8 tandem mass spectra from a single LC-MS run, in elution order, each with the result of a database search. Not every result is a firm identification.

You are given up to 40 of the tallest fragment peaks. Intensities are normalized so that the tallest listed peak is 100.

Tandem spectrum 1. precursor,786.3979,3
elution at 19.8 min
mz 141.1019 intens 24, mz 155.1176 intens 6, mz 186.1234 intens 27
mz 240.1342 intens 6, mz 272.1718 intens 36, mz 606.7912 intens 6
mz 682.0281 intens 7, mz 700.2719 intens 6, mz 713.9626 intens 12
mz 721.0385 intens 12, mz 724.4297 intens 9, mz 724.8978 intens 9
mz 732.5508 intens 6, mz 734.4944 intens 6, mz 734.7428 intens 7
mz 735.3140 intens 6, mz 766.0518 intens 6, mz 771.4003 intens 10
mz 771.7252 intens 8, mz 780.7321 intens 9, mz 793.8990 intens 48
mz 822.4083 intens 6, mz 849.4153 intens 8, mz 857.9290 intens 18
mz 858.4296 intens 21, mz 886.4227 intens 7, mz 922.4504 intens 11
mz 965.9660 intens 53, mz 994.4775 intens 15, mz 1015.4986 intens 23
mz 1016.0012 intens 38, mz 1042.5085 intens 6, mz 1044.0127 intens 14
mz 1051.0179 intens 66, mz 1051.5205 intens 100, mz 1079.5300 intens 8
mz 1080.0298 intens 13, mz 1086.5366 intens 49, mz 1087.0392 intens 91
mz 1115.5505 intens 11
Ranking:
* [Carbamidomethyl]-KAAVSEQPQTTGGSQATTREPR | 0.20
* K[Carbamidomethyl]AAVSEQPQTTGGSQATTREPR | 0.20
Annotation, taking the likeliest candidate: 272.1718: y(2) +PR, 793.8990: y(15)++, 857.9290: y(16)++ +Q, 922.4504: y(17)++ +E, 965.9660: y(18)++ +S, 1015.4986: y(19)++ +V, 1051.0179: y(20)++ +A, 1086.5366: y(21)++ +A, 186.1234: b(1) +[Carbamidomethyl]-K, 771.4003: b(7), 849.4153: y(16)-NH3++, 1042.5085: y(20)-NH3++, 240.1342: b(2)-NH3, 858.4296: y(16)++ isotope, 1016.0012: y(19)++ isotope, 1051.5205: y(20)++ isotope, 1087.0392: y(21)++ isotope

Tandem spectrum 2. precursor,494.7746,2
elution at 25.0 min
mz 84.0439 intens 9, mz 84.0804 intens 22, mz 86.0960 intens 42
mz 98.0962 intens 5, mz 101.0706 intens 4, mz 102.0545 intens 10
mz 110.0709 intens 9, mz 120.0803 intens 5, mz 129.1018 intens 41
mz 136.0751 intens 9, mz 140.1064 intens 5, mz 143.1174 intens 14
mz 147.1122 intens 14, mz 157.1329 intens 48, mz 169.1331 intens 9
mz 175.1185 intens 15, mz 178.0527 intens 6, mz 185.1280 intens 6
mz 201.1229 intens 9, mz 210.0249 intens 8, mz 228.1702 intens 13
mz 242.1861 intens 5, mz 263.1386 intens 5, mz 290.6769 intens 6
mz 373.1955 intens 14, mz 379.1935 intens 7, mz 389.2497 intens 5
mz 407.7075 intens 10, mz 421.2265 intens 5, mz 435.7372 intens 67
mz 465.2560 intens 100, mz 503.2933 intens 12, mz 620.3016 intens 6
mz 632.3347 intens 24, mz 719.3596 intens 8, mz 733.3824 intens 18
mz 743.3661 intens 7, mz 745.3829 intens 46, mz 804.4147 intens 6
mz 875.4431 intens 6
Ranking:
* LAAISE[Carbamidomethyl]ATR | 0.70
Annotation: 175.1185: y(1) +R, 620.3016: y(5), 733.3824: y(6) +I, 804.4147: y(7) +A, 875.4431: y(8) +A, 185.1280: b(2) +LA, 157.1329: a(2), 228.1702: a(3), 86.0960: imm(L/I)

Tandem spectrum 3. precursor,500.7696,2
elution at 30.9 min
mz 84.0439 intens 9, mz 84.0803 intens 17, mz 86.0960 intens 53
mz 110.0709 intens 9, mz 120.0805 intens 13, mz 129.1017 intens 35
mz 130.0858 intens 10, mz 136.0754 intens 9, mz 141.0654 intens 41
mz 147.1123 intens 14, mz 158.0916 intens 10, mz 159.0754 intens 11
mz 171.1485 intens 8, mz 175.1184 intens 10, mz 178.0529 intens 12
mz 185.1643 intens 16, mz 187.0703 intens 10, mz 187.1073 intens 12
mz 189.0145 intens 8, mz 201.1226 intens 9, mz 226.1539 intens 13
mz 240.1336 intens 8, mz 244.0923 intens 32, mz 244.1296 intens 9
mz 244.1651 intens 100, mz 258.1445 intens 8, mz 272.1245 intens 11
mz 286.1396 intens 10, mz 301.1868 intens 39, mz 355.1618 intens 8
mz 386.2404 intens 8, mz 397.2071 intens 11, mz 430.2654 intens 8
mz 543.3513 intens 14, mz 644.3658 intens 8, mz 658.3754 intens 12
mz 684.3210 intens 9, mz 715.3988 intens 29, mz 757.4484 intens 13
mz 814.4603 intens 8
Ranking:
* [Carbamidomethyl]-ADVDISVPK | 0.35
* ADVD[Carbamidomethyl]ISVPK | 0.20
* AD[Carbamidomethyl]VDISVPK | 0.20
Annotation, taking the likeliest candidate: 147.1123: y(1) +K, 244.1651: y(2) +P, 430.2654: y(4) +SV, 543.3513: y(5) +I, 658.3754: y(6) +D, 757.4484: y(7) +V, 244.0923: b(2) +[Carbamidomethyl]-AD, 129.1017: y(1)-H2O, 130.0858: y(1)-NH3, 226.1539: y(2)-H2O, 84.0803: imm(K-NH3), 86.0960: imm(L/I)

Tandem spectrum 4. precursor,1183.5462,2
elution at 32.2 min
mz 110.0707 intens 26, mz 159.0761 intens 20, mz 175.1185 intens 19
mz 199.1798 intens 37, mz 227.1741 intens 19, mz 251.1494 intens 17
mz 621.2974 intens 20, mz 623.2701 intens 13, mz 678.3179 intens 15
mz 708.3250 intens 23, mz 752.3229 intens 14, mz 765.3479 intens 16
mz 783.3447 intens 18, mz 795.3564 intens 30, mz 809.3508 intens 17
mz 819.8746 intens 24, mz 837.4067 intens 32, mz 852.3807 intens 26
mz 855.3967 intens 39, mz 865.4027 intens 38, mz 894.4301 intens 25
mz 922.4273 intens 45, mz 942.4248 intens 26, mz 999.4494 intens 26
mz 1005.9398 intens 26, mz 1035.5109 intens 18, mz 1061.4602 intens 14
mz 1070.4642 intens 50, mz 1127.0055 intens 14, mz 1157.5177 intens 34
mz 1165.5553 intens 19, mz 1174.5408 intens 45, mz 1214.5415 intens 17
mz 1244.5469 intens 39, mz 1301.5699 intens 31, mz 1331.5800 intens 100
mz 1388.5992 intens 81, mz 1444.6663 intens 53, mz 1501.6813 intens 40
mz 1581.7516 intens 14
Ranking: no reliable match

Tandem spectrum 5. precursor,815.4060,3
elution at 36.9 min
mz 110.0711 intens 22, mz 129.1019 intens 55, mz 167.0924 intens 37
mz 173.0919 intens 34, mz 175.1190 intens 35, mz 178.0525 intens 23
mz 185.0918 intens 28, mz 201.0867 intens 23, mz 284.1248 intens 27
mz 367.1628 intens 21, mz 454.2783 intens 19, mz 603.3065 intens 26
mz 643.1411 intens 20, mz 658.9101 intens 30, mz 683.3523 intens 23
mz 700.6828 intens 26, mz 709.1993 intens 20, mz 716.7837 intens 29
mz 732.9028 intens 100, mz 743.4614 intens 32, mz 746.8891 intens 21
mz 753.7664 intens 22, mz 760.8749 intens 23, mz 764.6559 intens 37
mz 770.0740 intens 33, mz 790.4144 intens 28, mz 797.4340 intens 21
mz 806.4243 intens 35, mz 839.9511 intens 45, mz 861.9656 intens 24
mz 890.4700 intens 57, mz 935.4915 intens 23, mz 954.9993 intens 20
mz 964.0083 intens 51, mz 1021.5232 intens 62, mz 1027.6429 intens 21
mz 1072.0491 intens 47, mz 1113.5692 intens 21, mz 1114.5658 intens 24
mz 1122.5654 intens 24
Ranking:
* EATTDFTVDSRPLTQVGGDH[Carbamidomethyl]IK | 0.40
Annotation: 454.2783: y(3) +H[Carbamidomethyl]IK, 683.3523: y(6) +GGD, 732.9028: y(13)++, 790.4144: y(14)++ +D, 839.9511: y(15)++ +V, 890.4700: y(16)++ +T, 964.0083: y(17)++ +F, 1021.5232: y(18)++ +D, 1072.0491: y(19)++ +T, 1122.5654: y(20)++ +T, 201.0867: b(2) +EA, 129.1019: y(1)-H2O, 954.9993: y(17)-H2O++, 1113.5692: y(20)-H2O++, 284.1248: b(3)-H2O, 173.0919: a(2), 110.0711: imm(H)

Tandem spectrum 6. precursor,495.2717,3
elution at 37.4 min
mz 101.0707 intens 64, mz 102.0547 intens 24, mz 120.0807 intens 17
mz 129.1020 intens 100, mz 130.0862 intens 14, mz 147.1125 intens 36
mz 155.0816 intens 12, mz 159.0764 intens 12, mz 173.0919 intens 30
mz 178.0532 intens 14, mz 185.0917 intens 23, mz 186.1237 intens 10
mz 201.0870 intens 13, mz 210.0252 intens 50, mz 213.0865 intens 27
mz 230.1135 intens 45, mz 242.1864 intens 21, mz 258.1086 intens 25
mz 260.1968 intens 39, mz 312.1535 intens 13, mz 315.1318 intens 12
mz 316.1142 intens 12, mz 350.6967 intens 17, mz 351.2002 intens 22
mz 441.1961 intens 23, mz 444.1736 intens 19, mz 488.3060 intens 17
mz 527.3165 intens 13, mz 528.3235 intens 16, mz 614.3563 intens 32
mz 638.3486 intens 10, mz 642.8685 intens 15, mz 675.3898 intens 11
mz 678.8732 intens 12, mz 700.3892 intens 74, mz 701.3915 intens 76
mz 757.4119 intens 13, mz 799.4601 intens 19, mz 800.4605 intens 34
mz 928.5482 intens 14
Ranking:
* [Carbamidomethyl]-AEGEIKVPDVELK | 0.55
* AE[Carbamidomethyl]GEIKVPDVELK | 0.10
* AEGE[Carbamidomethyl]IKVPDVELK | 0.10
Annotation, taking the likeliest candidate: 147.1125: y(1) +K, 260.1968: y(2) +L, 488.3060: y(4) +VE, 700.3892: y(6) +PD, 350.6967: y(6)++, 799.4601: y(7) +V, 258.1086: b(2) +[Carbamidomethyl]-AE, 315.1318: b(3) +G, 444.1736: b(4) +E, 129.1020: y(1)-H2O, 130.0862: y(1)-NH3, 242.1864: y(2)-H2O, 101.0707: a(1), 230.1135: a(2), 312.1535: internal-VPD, 316.1142: internal-EGE, 441.1961: internal-PDVE, 102.0547: imm(E)

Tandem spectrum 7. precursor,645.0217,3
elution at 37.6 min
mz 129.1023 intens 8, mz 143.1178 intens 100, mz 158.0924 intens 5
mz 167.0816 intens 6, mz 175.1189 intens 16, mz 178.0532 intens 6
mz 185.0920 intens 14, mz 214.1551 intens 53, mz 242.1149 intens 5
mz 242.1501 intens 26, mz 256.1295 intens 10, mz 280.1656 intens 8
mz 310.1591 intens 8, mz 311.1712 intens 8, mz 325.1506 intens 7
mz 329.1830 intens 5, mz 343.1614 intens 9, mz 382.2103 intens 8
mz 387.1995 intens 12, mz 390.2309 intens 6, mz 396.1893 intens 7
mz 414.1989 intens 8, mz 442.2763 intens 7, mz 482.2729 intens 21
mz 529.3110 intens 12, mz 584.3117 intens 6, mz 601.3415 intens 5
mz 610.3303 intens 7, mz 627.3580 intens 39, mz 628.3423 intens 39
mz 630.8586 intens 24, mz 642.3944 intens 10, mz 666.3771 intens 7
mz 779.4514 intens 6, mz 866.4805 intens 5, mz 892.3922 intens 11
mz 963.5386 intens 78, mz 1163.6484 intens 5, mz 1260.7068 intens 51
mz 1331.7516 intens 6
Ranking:
* [Carbamidomethyl]-IASATTAPSIPSHLSPGLR | 0.70
Annotation: 175.1189: y(1) +R, 442.2763: y(4) +PGL, 529.3110: y(5) +S, 642.3944: y(6) +L, 779.4514: y(7) +H, 390.2309: y(7)++, 866.4805: y(8) +S, 963.5386: y(9) +P, 482.2729: y(9)++, 1163.6484: y(11) +SI, 1260.7068: y(12) +P, 630.8586: y(12)++, 1331.7516: y(13) +A, 666.3771: y(13)++, 242.1501: b(2) +[Carbamidomethyl]-IA, 329.1830: b(3) +S, 158.0924: y(1)-NH3, 311.1712: b(3)-H2O, 382.2103: b(4)-H2O, 584.3117: b(6)-H2O, 143.1178: a(1), 214.1551: a(2), 167.0816: internal-PS-H2O, 185.0920: internal-PS, 242.1149: internal-SPG, 256.1295: internal-APS

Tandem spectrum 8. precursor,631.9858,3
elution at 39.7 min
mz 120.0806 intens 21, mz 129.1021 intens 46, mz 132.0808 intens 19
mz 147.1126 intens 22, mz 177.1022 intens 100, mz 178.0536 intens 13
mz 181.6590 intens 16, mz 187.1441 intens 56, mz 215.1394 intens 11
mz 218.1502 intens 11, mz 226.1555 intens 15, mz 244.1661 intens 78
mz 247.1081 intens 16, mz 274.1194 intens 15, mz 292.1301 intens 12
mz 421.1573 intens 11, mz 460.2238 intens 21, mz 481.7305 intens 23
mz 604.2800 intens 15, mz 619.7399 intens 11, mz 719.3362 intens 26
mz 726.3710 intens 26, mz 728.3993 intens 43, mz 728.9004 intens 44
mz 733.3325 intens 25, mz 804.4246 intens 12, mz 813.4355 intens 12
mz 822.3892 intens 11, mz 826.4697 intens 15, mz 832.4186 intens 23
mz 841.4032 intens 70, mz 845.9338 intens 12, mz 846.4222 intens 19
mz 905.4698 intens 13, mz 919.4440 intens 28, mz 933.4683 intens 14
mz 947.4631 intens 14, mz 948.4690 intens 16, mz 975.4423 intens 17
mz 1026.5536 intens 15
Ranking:
* [Carbamidomethyl]-FSM[Oxidation]PGFKAEGPEVSLPK | 0.35
Annotation: 147.1126: y(1) +K, 244.1661: y(2) +P, 826.4697: y(8), 1026.5536: y(10) +AE, 728.3993: y(14)++, 292.1301: b(2) +[Carbamidomethyl]-FS, 129.1021: y(1)-H2O, 226.1555: y(2)-H2O, 274.1194: b(2)-H2O, 421.1573: b(3)-H2O, 177.1022: a(1), 120.0806: imm(F), 728.9004: y(14)++ isotope

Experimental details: Sample organism: Mus musculus. Conditions of this sample: material: keratinocytes; genotype: Cre-inducible TurboID-MAP3K1 transgenic. The proteins were cleaved with trypsin. These are HCD spectra acquired on Orbitrap Eclipse.